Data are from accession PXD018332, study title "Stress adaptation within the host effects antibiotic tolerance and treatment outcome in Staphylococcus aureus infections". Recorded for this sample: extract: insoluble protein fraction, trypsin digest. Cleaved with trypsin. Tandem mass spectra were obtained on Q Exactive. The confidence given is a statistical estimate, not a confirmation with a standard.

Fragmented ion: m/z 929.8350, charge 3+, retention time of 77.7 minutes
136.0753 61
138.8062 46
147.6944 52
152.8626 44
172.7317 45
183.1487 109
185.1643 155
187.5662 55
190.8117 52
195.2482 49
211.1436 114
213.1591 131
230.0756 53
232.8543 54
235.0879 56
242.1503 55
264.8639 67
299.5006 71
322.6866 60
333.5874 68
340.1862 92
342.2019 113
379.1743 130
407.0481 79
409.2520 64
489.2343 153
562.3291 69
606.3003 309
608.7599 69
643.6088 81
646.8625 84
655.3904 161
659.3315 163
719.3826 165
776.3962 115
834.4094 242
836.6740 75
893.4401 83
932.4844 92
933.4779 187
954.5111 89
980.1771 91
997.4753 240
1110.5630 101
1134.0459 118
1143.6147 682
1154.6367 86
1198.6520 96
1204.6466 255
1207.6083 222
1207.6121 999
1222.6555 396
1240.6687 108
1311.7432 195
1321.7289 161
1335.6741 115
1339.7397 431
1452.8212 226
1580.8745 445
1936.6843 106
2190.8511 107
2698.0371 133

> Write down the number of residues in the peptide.
The peptide has 25 residues.

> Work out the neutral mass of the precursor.
2786.483 Da, from (m/z − 1.00728) × 3.

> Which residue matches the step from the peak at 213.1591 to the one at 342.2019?
The two peaks differ by 129.0428; this matches glutamate (E), residue mass 129.0426.

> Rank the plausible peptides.
LVEMVRPQLSSVIQPLYDIGAVGM[Oxidation]R
Certainty: almost certain
Alternatives: n/a

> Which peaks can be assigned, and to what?
1207.6121  y11
1143.6147  y11-CH4SO
1580.8745  b14
1339.7397  b12
1222.6555  b11-H2O
606.3003  y6
834.4094  y8
997.4753  y9
1452.8212  b13
1311.7432  a12
933.4779  y9-CH4SO
719.3826  y7
659.3315  y12-H2O^2
655.3904  y7-CH4SO
1321.7289  b12-H2O
185.1643  a2
489.2343  int. PLYD
213.1591  b2
379.1743  y3
1335.6741  y12
211.1436  int. PL
342.2019  b3
183.1487  int. PL-CO
1240.6687  b11
1110.5630  y10
136.0753  imm(Y)
242.1503  int. QL

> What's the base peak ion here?
m/z 1207.6121 is assigned as y11, that is, the last 11 residues (PLYDIGAVGMR), charge 1+.